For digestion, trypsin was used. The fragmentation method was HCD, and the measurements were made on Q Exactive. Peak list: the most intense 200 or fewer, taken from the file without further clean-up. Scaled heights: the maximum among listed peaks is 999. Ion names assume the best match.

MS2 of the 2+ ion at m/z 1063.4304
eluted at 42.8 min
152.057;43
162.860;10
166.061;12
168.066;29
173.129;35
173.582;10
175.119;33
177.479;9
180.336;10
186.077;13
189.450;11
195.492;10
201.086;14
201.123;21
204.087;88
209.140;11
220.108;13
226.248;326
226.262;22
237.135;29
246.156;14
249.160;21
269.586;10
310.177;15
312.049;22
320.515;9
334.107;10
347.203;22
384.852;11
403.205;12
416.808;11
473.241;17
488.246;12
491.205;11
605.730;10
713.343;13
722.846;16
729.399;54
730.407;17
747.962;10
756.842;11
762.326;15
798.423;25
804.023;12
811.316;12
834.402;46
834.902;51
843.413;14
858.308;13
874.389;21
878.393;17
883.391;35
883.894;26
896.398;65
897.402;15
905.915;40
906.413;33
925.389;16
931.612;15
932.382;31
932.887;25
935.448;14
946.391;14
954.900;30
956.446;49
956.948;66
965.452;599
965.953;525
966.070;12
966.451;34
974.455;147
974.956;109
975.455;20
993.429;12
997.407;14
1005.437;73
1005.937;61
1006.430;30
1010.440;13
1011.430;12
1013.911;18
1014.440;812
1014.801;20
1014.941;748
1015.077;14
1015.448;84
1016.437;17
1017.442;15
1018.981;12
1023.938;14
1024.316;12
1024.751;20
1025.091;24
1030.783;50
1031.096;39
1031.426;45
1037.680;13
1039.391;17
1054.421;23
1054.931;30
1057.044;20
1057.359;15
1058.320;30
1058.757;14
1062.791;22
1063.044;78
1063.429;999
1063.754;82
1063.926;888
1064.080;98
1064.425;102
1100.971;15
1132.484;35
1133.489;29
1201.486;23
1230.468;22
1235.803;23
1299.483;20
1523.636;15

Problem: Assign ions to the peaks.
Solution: y1 at 175.119; y2 at 246.156; y3 at 347.203; y6 at 729.399; y7 at 896.398; y8 at 1011.430; y13²⁺ at 811.316; y15²⁺ at 932.382; b10 at 1230.468; y7-H3PO4 at 798.423; y7-H2O at 878.393; y13-H3PO4 at 1523.636; y13-H3PO4²⁺ at 762.326; y15-H3PO4²⁺ at 883.391; b10-H3PO4 at 1132.484; b11-H3PO4 at 1299.483; parent-H3PO4²⁺ at 1014.440; parent-H2O²⁺ at 1054.421; parent²⁺ at 1063.429; y6+i at 730.407; y15-H3PO4²⁺+i at 883.894; y7+i at 897.402; y15²⁺+i at 932.887; parent-H3PO4²⁺+i at 1014.941; parent-H3PO4²⁺+2i at 1015.448; parent-H2O²⁺+i at 1054.931; parent²⁺+i at 1063.926; parent²⁺+2i at 1064.425; b10-H3PO4+i at 1133.489

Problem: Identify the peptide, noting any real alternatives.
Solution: FDLEGS[+79.9663]EKEDS[+79.9663]PRETAR
Confidence in the match: 99%

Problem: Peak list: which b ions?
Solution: b10.

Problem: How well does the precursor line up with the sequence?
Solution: The calculated m/z is 1063.4274, so the error is +2.8 ppm.

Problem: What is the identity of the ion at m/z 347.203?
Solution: m/z 347.203 is identified as y3, representing the last 3 residues (TAR), charge 1+.